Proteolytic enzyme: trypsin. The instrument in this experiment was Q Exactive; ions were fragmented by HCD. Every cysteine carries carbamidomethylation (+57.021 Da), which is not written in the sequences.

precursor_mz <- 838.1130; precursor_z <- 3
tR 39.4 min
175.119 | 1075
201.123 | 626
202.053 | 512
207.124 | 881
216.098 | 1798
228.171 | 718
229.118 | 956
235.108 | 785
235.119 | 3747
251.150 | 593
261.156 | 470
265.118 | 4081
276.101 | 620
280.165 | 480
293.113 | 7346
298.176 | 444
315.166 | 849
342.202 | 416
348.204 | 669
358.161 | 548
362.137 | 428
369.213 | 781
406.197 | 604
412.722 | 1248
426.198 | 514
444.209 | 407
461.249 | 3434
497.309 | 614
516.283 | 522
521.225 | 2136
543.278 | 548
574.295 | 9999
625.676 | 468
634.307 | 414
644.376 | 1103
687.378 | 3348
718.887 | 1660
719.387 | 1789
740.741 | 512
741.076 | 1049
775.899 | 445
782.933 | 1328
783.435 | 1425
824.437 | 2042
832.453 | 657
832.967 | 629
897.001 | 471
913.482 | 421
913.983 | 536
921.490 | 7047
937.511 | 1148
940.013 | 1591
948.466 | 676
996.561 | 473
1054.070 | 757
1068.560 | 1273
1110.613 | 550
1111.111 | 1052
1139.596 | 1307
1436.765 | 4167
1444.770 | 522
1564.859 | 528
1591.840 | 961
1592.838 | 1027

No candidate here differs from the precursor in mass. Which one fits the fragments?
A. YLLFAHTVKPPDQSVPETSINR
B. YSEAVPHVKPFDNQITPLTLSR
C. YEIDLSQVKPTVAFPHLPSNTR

C: YEIDLSQVKPTVAFPHLPSNTR.

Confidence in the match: confident, 99%
Ions assigned: [(175.119, "y1"), (201.123, "int(LS)"), (207.124, "int(PH-CO)"), (216.098, "int(SQ)"), (228.171, "int(VK)"), (229.118, "int(ID)"), (235.119, "int(PH)"), (251.150, "int(HL)"), (265.118, "a2"), (280.165, "int(PTV-H2O)"), (293.113, "b2"), (298.176, "int(PTV)"), (315.166, "int(SQV)"), (342.202, "int(IDL)"), (348.204, "int(PHL)"), (358.161, "int(EID)"), (369.213, "int(PTVA)"), (406.197, "b3"), (412.722, "y7++"), (444.209, "int(DLSQ)"), (461.249, "y8++"), (516.283, "int(PTVAF)"), (521.225, "b4"), (574.295, "y5"), (634.307, "b5"), (687.378, "y6"), (718.887, "y13++"), (719.387, "y13++ iso1"), (740.741, "y20+++"), (741.076, "y20+++ iso1"), (782.933, "y14++"), (783.435, "y14++ iso1"), (824.437, "y7"), (913.482, "b16++"), (913.983, "b16++ iso1"), (921.490, "y8"), (940.013, "y17++"), (948.466, "b8"), (996.561, "y18++"), (1054.070, "y19++"), (1068.560, "y9"), (1110.613, "y20++"), (1111.111, "y20++ iso1"), (1139.596, "y10"), (1436.765, "y13"), (1444.770, "b13"), (1564.859, "y14"), (1591.840, "b14"), (1592.838, "b14 iso1")]